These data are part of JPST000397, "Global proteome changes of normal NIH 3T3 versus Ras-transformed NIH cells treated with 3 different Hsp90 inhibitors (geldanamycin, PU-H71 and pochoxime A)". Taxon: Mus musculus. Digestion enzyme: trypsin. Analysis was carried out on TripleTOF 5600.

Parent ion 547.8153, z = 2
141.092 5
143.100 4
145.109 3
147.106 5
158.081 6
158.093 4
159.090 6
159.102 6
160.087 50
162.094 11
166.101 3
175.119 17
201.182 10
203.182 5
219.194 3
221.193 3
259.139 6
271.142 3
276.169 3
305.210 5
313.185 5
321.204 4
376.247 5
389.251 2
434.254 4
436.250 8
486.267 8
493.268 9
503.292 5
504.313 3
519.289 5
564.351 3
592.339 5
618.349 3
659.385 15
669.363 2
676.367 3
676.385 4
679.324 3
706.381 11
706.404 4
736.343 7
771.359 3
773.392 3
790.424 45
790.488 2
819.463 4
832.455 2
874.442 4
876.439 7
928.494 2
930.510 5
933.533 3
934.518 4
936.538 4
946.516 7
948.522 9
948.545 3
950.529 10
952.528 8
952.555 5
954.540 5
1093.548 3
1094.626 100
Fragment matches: 175.12 y1 | 276.17 y2 | 389.25 y3 | 503.29 y4 | 659.39 y6 | 436.25 b1 | 493.27 b2 | 592.34 b3 | 706.38 b4 | 819.46 b5 | 158.09 y1-NH3 | 259.14 y2-NH3 | 486.27 y4-NH3 | 564.35 a3 | 1094.63 p | 305.21 cleaved tag
Potential peptides:
#1 [iTRAQ8plex]-MGVNLTR, 99%
PTMs: an iTRAQ 8-plex tag on the N-terminus; Calculated monoisotopic mass: 1093.6221 Da; Intensity explained: 40%; Cleavages seen: 6 of 6; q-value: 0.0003; Source protein: Pyrroline-5-carboxylate reductase 2 (Pycr2, Q922Q4); Neutral mass: 1093.616 Da; Order taken from the database: none